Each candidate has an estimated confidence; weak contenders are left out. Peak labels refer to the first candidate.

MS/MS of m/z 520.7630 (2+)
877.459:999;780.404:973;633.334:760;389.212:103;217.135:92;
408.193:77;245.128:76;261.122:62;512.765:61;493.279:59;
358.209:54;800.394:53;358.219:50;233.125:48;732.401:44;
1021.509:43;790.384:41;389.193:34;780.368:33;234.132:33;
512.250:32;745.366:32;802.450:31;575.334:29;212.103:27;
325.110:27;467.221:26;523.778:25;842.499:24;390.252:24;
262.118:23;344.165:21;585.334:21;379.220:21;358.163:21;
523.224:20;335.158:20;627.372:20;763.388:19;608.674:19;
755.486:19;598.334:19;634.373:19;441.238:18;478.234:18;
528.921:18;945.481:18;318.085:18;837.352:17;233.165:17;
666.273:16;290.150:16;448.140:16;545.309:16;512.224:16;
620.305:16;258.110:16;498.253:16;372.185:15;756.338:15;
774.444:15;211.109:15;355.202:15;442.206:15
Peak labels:
290.150,y2 +DR
389.212,y3 +V
633.334,y5 +LM
780.404,y6 +F
877.459,y7 +P
261.122,b2 +YP
408.193,b3 +F
372.185,y3-NH3
763.388,y6-NH3
233.125,a2
512.250,precursor-NH3^2+
217.135,internal PF-CO
245.128,internal PF
358.209,internal PFL
Interpretation: YPFLMVDR, 98%
Modified residues: none; Molecular formula: C49H73N11O12S; Precursor error: -4.5 ppm; Share of listed intensity explained: 73%; Backbone bonds with an ion: 5 of 7; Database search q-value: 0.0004; From protein: Multifunctional fusion protein (lpxC, B2UNL5); Organism: Akkermansia muciniphila; Neutral mass: 1039.511 Da; Order not fixed by the main ion series: L4-M5, D7-R8

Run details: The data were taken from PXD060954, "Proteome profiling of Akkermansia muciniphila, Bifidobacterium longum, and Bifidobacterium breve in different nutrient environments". This sample is of Akkermansia muciniphila ATCC BAA-835 origin. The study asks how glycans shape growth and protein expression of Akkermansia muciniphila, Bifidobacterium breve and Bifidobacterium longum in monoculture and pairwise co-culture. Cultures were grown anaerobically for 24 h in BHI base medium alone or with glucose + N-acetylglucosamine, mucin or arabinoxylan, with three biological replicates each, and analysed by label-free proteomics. The sample: strain: ATCC BAA-835; treatment: monoculture; medium: BHI base medium; material: cell pellet; time: 24 h. The digesting enzyme was trypsin. Source instrument: timsTOF Pro.